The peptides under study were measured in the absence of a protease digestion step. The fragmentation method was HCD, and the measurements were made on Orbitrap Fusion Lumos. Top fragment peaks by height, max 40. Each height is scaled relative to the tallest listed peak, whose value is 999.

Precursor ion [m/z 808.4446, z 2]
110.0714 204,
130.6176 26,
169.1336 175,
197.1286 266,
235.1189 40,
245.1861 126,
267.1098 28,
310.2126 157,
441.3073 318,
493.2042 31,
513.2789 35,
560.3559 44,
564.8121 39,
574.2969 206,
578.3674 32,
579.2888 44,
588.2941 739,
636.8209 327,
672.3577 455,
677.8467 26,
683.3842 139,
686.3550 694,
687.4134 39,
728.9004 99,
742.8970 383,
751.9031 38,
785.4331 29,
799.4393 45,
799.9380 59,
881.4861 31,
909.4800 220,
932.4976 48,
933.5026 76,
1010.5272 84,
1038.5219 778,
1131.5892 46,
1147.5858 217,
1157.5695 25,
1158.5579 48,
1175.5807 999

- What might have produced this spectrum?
  NELRVAPEEHPVLL
Conf.: 99%

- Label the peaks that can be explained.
  110.0714 imm. H, 169.1336 internal-PV-CO, 197.1286 internal-PV, 235.1189 internal-HP, 245.1861 y2, 267.1098 internal-EH, 310.2126 internal-PVL, 441.3073 y4, 493.2042 internal-PEEH, 513.2789 b4, 578.3674 y5, 579.2888 b10-H2O²⁺, 588.2941 b10²⁺, 636.8209 b11²⁺, 677.8467 b12-NH3²⁺, 683.3842 b6, 686.3550 b12²⁺, 742.8970 b13²⁺, 799.4393 p-H2O²⁺, 799.9380 p-NH3²⁺, 881.4861 a8, 909.4800 b8, 933.5026 y8, 1010.5272 a9, 1038.5219 b9, 1147.5858 a10, 1157.5695 b10-H2O, 1158.5579 b10-NH3, 1175.5807 b10

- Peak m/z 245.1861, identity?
  m/z 245.1861: y2, the last 2 residues (LL), charge 1+.

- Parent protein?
  Actin, cytoplasmic 2 (ACTG1, P63261), residues 92 to 105 (not unique: other genes encoding it, 2).

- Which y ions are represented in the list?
  y2, y4, y5 and y8.

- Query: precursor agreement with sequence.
  Expected m/z 808.4438; deviation +1.0 ppm.